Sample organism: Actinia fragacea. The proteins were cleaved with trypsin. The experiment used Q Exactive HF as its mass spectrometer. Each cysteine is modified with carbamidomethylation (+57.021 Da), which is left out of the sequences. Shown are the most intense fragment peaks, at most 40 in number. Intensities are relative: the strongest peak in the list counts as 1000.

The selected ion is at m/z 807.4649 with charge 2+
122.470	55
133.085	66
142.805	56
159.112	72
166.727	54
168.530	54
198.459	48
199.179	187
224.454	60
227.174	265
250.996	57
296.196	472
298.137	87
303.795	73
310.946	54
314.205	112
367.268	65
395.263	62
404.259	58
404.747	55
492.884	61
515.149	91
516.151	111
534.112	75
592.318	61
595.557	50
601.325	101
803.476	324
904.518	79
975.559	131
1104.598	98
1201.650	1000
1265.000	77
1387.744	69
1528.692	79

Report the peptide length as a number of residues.
Peptide length = 15 residues.

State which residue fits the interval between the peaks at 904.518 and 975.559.
It works out to 71.041, which fits alanine (A) (residue mass 71.037).

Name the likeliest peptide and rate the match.
ILSVPEATPFTAVLR
Certainty: confident, 99%
Runners-up: none

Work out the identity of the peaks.
803.48 = y7 | 904.52 = y8 | 975.56 = y9 | 1104.60 = y10 | 1201.65 = y11 | 601.33 = y11²⁺ | 1387.74 = y13 | 227.17 = b2 | 314.21 = b3 | 592.32 = y11-H2O²⁺ | 296.20 = b3-H2O | 395.26 = b4-H2O | 199.18 = a2 | 298.14 = internal PEA

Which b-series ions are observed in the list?
b2 and b3.